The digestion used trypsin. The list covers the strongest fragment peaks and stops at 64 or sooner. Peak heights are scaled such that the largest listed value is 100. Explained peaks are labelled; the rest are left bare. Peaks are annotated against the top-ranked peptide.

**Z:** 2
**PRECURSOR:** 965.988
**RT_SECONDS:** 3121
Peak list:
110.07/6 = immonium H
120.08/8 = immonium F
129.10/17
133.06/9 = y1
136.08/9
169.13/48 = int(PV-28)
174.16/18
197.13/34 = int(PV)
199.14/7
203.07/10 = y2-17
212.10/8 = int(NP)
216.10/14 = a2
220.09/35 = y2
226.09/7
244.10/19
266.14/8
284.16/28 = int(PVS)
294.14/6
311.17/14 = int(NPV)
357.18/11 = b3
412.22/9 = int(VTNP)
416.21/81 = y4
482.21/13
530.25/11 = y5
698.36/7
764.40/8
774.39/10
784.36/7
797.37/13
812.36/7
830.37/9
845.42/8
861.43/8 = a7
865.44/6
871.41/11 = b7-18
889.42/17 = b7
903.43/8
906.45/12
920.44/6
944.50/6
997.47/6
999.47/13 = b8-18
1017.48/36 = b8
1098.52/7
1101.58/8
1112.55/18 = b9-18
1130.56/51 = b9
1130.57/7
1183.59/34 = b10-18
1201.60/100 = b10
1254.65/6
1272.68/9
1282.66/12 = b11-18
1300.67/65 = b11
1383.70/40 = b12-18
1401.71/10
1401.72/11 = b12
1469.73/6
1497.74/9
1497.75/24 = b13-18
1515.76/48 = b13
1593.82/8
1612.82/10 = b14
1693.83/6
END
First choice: ENLFFTHQLAVTNPVSN
ID confidence: 99%
Formula: C87H131N23O27
Theoretical neutral mass: 1929.9585 Da
Bonds covered: 11 of 16
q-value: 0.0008
Specificity: one end was not made by the enzyme